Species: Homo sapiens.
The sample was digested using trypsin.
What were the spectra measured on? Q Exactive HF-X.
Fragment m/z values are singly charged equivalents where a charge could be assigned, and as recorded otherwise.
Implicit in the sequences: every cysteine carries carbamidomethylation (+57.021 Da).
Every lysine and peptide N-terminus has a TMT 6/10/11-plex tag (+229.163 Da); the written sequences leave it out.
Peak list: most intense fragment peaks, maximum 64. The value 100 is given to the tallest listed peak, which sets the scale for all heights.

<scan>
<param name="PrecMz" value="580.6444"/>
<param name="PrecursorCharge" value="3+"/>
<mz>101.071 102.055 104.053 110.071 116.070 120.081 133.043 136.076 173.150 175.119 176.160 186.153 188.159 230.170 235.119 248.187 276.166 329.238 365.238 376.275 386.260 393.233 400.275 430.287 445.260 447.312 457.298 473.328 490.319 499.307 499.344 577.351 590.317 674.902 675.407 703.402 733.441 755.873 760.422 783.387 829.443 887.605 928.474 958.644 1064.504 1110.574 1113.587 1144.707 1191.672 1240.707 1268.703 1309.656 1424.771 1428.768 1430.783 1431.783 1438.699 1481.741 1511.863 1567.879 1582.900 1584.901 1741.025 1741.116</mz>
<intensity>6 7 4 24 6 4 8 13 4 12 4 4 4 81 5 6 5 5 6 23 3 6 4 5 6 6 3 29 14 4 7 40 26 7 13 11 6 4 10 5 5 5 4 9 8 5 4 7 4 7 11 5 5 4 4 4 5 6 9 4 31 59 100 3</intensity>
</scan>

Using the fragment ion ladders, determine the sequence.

With m/z 580.6444 and charge 3+, the precursor has a neutral mass of 1738.911 Da.

y series from the C-terminal end, starting value H2O + H+ (19.018):
y1 376.275: +357.257 = K(+229.16)
y2 490.319: +114.044 = N
y3 577.351: +87.032 = S
y ion 733.441: +156.090 = a mass that would fit R, or G + V
Gap between the last y ion and the whole peptide (MH+): 1006.48 = a gap (residues unknown)

With a proton (1.007) as the starting point, the b ladder from the N-terminus reads:
b1 329.238: +328.231 = V with the terminal +229.16
b2 430.287: +101.049 = T
b3 590.317: +160.030 = C(+57.02)
b4 703.402: +113.085 = L/I
b5 760.422: +57.020 = G
b ion 1064.504: +304.082 = a gap (residues unknown)

Given the precursor mass, the b ion at 760.422 and the y ion at 733.441 break bonds that are 247.06 apart: a mass that would fit C(+57.02) + S
Given the precursor mass, the b ion at 1064.504 and the y ion at 733.441 break bonds that are 57.02 apart: G
Given the precursor mass, the b ion at 1064.504 and the y ion at 577.351 break bonds that are 99.07 apart: V

Reading, N- to C-terminus: VTCLG[247.06]GVSNK (unresolved stretches are given as masses). Read L as L or I.

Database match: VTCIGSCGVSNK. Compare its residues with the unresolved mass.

247.06 Da is SC[Carbamidomethyl], whose residues add up to 247.063.
The whole peptide comes to 1738.911 Da, against 1738.911 measured.

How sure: 99%
Peaks accounted for:
  376.275 y1
  490.319 y2
  577.351 y3
  733.441 y5
  329.238 b1
  430.287 b2
  590.317 b3
  703.402 b4
  760.422 b5
  1064.504 b8
  829.443 b6-H2O
  675.407 a4
  133.043 imm(C(cam))
  230.170 intact tag